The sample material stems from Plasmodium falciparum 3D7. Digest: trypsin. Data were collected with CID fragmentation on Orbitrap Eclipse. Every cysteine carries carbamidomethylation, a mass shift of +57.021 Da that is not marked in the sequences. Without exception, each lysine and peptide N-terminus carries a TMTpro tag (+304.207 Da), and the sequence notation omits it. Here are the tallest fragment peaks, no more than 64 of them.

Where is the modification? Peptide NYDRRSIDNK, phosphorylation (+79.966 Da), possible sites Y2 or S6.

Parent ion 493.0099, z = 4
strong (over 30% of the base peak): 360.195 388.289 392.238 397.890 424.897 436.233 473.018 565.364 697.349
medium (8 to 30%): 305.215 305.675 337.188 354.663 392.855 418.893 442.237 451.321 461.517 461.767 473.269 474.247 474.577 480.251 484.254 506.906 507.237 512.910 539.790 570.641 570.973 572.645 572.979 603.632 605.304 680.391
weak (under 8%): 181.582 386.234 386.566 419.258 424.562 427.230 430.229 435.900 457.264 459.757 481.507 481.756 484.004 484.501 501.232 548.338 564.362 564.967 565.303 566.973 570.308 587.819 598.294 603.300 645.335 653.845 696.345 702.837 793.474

Looking at b5+++ at 337.188, y7+++ at 424.897 and b3 at 697.349, the match is with S6, not with Y2. The site is S6: NYDRRS[+79.9663]IDNK.

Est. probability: 99%
Matched peaks: y1 = 451.321, y2 = 565.364, y3 = 680.391, y4 = 793.474, y7+++ = 424.897, b1 = 419.258, b3 = 697.349, b4++ = 427.230, b5+++ = 337.188, b6+++ = 392.855, b8++ = 702.837, b9+++ = 506.906, y2-NH3 = 548.338, b6-H3PO4++ = 539.790, b8-H3PO4++ = 653.845, tag ion = 305.215, b9+++ isotope = 507.237